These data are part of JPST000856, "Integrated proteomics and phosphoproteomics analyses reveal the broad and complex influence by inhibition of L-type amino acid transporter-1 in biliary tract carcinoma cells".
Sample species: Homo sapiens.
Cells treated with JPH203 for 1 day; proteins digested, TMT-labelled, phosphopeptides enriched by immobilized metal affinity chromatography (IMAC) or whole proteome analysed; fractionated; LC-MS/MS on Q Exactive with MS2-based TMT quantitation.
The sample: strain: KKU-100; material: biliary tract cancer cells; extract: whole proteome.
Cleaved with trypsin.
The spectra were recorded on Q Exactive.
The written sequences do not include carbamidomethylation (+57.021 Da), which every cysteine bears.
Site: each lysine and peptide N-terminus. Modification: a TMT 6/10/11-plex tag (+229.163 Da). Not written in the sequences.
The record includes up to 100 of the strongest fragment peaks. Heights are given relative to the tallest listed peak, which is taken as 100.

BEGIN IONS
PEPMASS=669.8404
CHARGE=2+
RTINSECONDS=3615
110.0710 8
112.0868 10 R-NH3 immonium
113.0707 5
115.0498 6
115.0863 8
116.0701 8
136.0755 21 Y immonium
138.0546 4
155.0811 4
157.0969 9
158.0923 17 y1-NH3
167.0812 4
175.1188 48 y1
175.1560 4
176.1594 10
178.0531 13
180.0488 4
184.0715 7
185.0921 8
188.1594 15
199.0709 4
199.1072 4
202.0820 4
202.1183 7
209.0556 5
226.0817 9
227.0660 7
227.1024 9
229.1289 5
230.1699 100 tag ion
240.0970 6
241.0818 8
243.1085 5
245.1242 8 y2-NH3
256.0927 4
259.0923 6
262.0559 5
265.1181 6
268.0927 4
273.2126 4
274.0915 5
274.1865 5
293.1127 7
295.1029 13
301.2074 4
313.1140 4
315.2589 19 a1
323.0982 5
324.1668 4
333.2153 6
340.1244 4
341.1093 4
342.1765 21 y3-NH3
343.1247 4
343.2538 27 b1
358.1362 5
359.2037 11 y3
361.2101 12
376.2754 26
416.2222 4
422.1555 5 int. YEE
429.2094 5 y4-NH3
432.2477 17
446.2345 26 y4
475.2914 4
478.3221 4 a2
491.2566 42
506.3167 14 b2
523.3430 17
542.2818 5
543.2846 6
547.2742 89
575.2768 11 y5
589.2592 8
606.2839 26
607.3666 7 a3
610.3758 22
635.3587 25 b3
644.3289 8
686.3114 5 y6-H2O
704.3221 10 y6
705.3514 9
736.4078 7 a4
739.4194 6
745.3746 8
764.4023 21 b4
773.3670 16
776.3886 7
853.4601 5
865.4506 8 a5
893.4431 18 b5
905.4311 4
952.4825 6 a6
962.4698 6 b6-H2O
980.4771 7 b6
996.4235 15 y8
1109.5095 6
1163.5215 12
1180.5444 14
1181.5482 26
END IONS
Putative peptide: LYEEESPSR
How sure: 99%
Elemental formula: C55[13C]4H92N13[15N]O21
Calculated monoisotopic mass: 1337.6666 Da
Bonds covered: 7 of 8
Protein match: Methylenetetrahydrofolate reductase (NADPH) (MTHFR, P42898)
Position in protein: 598-606
Taxon: Homo sapiens